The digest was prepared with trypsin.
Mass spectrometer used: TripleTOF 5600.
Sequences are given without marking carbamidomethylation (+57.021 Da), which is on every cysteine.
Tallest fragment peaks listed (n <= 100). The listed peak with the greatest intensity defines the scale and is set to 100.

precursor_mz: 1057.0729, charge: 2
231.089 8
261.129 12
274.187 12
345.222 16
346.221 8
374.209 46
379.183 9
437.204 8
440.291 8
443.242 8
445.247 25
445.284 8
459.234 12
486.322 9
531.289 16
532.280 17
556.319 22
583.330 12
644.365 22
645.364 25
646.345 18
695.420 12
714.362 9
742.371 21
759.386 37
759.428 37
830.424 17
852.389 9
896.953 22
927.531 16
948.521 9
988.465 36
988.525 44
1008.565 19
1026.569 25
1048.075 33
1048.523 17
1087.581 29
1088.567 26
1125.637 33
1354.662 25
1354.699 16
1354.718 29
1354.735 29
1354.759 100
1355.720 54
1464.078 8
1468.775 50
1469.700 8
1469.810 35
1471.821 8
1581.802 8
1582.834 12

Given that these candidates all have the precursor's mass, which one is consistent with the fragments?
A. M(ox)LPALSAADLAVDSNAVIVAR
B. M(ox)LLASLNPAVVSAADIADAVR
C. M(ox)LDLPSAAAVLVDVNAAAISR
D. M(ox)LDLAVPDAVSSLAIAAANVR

Answer: B

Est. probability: 99%
Fragment assignments: {"1468.775": "y15", "374.209": "b3", "988.525": "y10", "759.386": "y7", "1048.075": "parent-H2O++", "1125.637": "b11", "1087.581": "y11", "1354.735": "b14", "1026.569": "b10", "445.247": "b4", "645.364": "b6", "644.365": "y6", "742.371": "b7-NH3", "1008.565": "b10-H2O", "532.280": "b5", "830.424": "y8", "345.222": "y3", "531.289": "y5", "261.129": "b2", "274.187": "y2", "1582.834": "b16", "346.221": "a3"}